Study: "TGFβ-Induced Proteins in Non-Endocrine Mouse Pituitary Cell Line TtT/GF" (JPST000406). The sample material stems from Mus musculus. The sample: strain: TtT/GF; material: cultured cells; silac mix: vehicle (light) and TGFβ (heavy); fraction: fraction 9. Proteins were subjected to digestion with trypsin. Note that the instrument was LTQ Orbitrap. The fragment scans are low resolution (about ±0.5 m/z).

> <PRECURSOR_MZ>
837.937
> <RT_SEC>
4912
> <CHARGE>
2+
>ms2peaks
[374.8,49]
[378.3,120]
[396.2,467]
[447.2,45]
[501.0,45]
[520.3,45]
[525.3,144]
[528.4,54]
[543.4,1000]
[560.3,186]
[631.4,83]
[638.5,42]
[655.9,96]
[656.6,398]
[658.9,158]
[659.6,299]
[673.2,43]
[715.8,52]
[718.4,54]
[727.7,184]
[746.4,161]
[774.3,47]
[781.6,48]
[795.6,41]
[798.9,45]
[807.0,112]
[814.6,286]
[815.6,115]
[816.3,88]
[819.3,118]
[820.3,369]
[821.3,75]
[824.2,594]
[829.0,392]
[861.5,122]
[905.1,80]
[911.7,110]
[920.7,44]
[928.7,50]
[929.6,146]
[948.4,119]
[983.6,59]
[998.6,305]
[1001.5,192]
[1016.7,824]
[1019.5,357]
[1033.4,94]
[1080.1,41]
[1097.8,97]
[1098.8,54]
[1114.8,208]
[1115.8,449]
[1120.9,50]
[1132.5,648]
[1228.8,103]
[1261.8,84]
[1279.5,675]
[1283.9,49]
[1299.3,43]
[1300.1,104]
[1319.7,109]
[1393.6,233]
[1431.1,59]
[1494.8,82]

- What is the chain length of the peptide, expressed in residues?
  15 residues long.

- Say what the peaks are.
  y3 (396.2); y4 (543.4); y5 (656.6); y6 (727.7); y7 (814.6); y8 (929.6); y9 (1016.7); y10 (1115.8); y11 (1228.8); b4 (447.2); b5 (560.3); b6 (659.6); b7 (746.4); b8 (861.5); b9 (948.4); b10 (1019.5); b11 (1132.5); b12 (1279.5); b13 (1393.6); b14 (1494.8); y3-H2O (378.3); y4-H2O (525.3); y5-H2O (638.5); b10-H2O (1001.5); b11-H2O (1114.8); b12-H2O (1261.8); a6 (631.4); a7 (718.4); precursor-H2O(2+) (829.0); y7 iso1 (815.6)

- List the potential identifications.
  MLMALVSDSALFNTR[Label:13C(6)] (0.99)

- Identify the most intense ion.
  The m/z 543.4 peak is y4, meaning the last 4 residues (FNTR), charge 1+.